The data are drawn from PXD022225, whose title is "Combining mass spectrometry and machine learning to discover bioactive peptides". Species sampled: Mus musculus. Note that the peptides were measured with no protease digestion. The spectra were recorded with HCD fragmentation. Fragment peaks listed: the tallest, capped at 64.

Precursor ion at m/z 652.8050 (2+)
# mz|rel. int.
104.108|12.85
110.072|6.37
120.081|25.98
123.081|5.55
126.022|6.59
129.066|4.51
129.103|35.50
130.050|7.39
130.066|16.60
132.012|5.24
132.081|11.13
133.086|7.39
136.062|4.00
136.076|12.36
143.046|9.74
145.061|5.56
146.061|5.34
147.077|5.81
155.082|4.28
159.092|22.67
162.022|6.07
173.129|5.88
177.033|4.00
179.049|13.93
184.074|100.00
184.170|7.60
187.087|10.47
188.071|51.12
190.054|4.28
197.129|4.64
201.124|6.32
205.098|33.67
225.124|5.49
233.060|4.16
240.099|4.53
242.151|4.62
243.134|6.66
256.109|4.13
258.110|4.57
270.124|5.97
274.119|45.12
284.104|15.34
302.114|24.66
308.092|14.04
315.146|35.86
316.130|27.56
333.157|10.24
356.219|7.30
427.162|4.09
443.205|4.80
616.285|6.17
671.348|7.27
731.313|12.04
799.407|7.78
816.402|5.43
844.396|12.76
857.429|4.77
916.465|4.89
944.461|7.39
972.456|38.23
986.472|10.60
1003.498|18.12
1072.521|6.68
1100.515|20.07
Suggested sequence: DWSARDIQQW - 99%
Elemental formula: C58H81N17O18 | Monoisotopic mass: 1303.5945 Da | Explained intensity: 44% | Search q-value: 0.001 | Source protein: Fumarylacetoacetase (Fah, P35505) | Organism: Mus musculus | Precursor neutral mass: 1303.595 Da
Labelled peaks:
a2 274.119
b8 972.456
y2-H2O 315.146
y1 205.098
y2-NH3 316.130
b2 302.114
imm W 159.092
b9 1100.515
y8 1003.498
b2-H2O 284.104
b7 844.396
b6 731.313
y8-NH3 986.472
y1-H2O 187.087
y2 333.157
a8 944.461
a9 1072.521
b5 616.285
a7 816.402
y7 916.465
y3-H2O 443.205